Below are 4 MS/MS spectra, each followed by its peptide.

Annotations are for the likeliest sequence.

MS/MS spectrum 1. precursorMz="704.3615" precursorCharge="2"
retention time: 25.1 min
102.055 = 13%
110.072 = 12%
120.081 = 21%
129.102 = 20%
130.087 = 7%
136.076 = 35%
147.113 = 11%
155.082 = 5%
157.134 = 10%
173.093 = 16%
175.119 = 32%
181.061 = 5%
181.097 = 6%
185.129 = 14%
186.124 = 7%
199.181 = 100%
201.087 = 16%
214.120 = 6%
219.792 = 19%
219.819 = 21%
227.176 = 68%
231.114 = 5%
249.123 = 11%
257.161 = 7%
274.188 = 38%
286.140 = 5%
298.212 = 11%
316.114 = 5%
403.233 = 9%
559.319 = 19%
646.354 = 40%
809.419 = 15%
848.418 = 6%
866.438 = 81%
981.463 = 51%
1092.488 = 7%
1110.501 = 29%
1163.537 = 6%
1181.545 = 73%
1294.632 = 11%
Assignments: y(1) at 175.119; y(2) at 274.188; y(3) at 403.233; y(5) at 559.319; y(6) at 646.354; y(7) at 809.419; y(8) at 866.438; y(9) at 981.463; y(10) at 1110.501; y(11) at 1181.545; y(12) at 1294.632; b(2) at 227.176; b(3) at 298.212; y(2)-17 at 257.161; y(10)-18 at 1092.488; y(11)-18 at 1163.537; a(2) at 199.181; internal LA-28 at 157.134; internal AE-28 at 173.093; internal LA at 185.129; internal AE at 201.087; internal GVE at 286.140; internal AED at 316.114; imm E at 102.055; imm Y at 136.076
Peptide matches:
* ILAEDGYSGVEVR - 99%
Calculated monoisotopic mass: 1406.7042 Da
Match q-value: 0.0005
Protein match: 40S ribosomal protein S3 (PF3D7_1465900, Q8IKH8)
Taxon: Plasmodium falciparum
Measured neutral mass: 1406.708 Da
Residues whose order the peaks leave open: G9-V10

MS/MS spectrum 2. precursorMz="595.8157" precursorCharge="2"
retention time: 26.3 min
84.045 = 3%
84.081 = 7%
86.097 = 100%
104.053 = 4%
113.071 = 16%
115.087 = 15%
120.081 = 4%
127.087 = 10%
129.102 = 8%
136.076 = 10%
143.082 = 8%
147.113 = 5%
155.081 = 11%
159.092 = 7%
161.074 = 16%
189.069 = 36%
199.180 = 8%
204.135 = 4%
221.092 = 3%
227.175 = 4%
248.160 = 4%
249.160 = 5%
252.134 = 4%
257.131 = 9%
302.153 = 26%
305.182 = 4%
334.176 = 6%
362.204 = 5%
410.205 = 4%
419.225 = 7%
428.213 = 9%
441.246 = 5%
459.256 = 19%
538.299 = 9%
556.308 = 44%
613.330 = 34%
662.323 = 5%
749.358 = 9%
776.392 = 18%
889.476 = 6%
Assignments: y(1) at 147.113; y(2) at 204.135; y(3) at 305.182; y(4) at 362.204; y(5) at 459.256; y(6) at 556.308; y(7) at 613.330; y(8) at 776.392; y(9) at 889.476; b(2) at 189.069; b(3) at 302.153; y(1)-18 at 129.102; y(5)-18 at 441.246; y(6)-18 at 538.299; a(2) at 161.074; internal GP-28 at 127.087; internal GP at 155.081; internal IL-28 at 199.180; internal YG at 221.092; internal IL at 227.175; internal GPP at 252.134; internal LYG at 334.176; internal PPGTG at 410.205; imm K-17 at 84.081; imm L/I at 86.097; imm M at 104.053; imm Y at 136.076
Peptide matches:
* GMILYGPPGTGK - 99%
Calculated monoisotopic mass: 1189.6165 Da
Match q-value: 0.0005
Protein match: Vesicle-fusing ATPase (PF3D7_0303000, O77313)
Taxon: Plasmodium falciparum
Measured neutral mass: 1189.617 Da
Residues whose order the peaks leave open: G1-M2

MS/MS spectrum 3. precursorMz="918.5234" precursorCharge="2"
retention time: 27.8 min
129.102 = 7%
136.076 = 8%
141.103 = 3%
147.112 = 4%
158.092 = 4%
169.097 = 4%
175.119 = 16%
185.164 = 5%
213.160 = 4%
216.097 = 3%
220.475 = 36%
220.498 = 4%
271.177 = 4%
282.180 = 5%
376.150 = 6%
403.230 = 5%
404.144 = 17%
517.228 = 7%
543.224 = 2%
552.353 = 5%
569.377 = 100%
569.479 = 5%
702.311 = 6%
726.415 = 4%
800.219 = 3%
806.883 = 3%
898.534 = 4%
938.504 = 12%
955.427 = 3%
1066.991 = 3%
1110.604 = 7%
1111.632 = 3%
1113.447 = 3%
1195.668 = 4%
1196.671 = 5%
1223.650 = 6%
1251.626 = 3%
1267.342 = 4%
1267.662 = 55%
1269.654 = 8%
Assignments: y(1) at 175.119; y(5) at 569.377; y(8) at 898.534; y(10) at 1110.604; b(2) at 213.160; b(7) at 726.415; b(9) at 938.504; b(12) at 1267.662; y(1)-17 at 158.092; y(2)-17 at 271.177; y(5)-17 at 552.353; a(2) at 185.164; internal PA-28 at 141.103; internal PA at 169.097; internal TN at 216.097; internal PAL at 282.180
Peptide matches:
* VIAATNRPDTLDPALLR - 90%
Calculated monoisotopic mass: 1835.0265 Da
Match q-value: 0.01
Protein match: 26S protease regulatory subunit 6A, putative (PF3D7_1130400, Q8II60)
Taxon: Plasmodium falciparum
Measured neutral mass: 1835.032 Da
Residues whose order the peaks leave open: V1-I2, A3-R7, P8-D9, T10-D12, P13-L16

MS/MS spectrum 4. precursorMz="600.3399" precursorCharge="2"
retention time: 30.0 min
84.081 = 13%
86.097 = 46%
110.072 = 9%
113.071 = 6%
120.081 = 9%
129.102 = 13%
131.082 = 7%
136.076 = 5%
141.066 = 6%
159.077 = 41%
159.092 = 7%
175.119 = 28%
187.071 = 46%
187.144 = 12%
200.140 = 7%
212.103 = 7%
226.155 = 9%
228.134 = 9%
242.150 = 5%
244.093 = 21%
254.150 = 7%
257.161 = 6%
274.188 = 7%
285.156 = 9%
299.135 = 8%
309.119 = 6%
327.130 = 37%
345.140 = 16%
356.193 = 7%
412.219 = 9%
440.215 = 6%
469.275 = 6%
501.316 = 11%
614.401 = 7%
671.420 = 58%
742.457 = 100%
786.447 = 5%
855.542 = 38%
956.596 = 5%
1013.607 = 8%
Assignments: y(1) at 175.119; y(2) at 274.188; y(4) at 501.316; y(5) at 614.401; y(6) at 671.420; y(7) at 742.457; y(8) at 855.542; y(9) at 956.596; y(10) at 1013.607; b(2) at 187.071; b(3) at 244.093; b(4) at 345.140; y(2)-17 at 257.161; b(4)-18 at 327.130; b(5)-18 at 440.215; a(2) at 159.077; internal LN-28 at 200.140; internal LN at 228.134; internal IAG at 242.150; internal GLN at 285.156; internal AGLN at 356.193; imm L/I at 86.097
Peptide matches:
* DAGTIAGLNIVR - 99%
Calculated monoisotopic mass: 1198.6670 Da
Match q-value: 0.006
Protein match: Endoplasmic reticulum chaperone BIP (PF3D7_0917900, Q8I2X4)
Taxon: Plasmodium falciparum
Measured neutral mass: 1198.665 Da
Residues whose order the peaks leave open: D1-A2, N9-I10

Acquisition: In terms of species, the sample is from Plasmodium falciparum 3D7. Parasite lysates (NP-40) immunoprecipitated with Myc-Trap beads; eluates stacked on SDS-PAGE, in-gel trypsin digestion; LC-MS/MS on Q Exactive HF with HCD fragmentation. Sample conditions: genotype: episomal PfRbx1-myc expression; treatment: Myc-Trap immunoprecipitation; extract: anti-Myc immunoprecipitate eluate. Digested with trypsin. Acquisition details: instrument Q Exactive HF, fragmentation HCD.